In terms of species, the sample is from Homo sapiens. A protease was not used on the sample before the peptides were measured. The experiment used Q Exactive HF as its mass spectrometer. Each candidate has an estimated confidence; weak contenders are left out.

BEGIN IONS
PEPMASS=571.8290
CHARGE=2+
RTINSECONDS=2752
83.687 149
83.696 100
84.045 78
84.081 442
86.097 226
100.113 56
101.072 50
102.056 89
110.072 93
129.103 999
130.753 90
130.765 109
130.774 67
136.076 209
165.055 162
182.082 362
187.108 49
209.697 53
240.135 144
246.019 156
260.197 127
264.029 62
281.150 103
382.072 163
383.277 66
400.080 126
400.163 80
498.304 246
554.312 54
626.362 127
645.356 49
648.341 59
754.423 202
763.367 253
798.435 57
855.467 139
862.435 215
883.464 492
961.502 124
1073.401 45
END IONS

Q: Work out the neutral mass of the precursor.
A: That works out to 1141.643 Da: (m/z − 1.00728) × 2.

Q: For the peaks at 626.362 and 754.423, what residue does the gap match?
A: Taking the difference yields 128.061, in agreement with glutamine (Q), residue mass 128.059.

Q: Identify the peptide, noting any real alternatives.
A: RLLDQQEKL
Match confidence: firm

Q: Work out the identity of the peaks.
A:
- 260.197: y2 +KL
- 645.356: y5 +QQE
- 383.277: b3 +RLL
- 498.304: b4 +D
- 626.362: b5 +Q
- 754.423: b6 +Q
- 883.464: b7 +E
- 855.467: y7-H2O
- 84.045: imm. E-H2O
- 84.081: imm. K-NH3
- 86.097: imm. L/I
- 101.072: imm. Q
- 102.056: imm. E

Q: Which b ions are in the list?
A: b3, b4, b5, b6 and b7.

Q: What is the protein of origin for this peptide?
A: Solute carrier family 38 member 10 (SLC38A10, Q9HBR0), residues 714 to 722.

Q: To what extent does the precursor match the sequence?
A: Theoretical m/z = 571.8300, thus error = -1.8 ppm.

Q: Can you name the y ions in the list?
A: y2 and y5.